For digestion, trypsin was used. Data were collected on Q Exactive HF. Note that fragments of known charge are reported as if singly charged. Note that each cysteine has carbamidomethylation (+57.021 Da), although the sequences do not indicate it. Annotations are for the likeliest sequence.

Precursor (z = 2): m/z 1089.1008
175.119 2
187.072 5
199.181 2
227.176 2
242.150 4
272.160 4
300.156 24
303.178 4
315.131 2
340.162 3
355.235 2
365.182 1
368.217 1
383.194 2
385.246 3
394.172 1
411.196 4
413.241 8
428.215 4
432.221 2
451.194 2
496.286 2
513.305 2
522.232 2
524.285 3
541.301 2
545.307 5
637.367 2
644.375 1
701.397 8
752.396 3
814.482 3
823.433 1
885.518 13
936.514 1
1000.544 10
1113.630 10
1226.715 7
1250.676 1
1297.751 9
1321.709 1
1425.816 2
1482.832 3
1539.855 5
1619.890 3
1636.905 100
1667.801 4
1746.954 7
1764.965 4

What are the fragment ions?
y1 +R 175.119 | y3 +GA 303.178 | y4 +E 432.221 | y5 +L 545.307 | y6 +V 644.375 | y7 +G 701.397 | y8 +L 814.482 | y9 +A 885.518 | y10 +D 1000.544 | y11 +L 1113.630 | y12 +L 1226.715 | y13 +A 1297.751 | y14 +Q 1425.816 | y15 +G 1482.832 | y16 +G 1539.855 | y17 +P 1636.905 | y18 +Q 1764.965 | b2 +GE 187.072 | b3 +I 300.156 | b4 +L 413.241 | b5 +Q 541.301 | b8 +PGG 752.396 | y17-NH3 1619.890 | y18-H2O 1746.954 | a3 272.160 | a4 385.246 | a5 513.305 | IL-CO internal 199.181 | IL internal 227.176 | LQ internal 242.150 | QPGG internal 340.162 | ILQ internal 355.235 | PGGQAL internal 524.285

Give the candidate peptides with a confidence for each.
GEILQPGGQALLDALGVLEGAR
How sure: high, 99%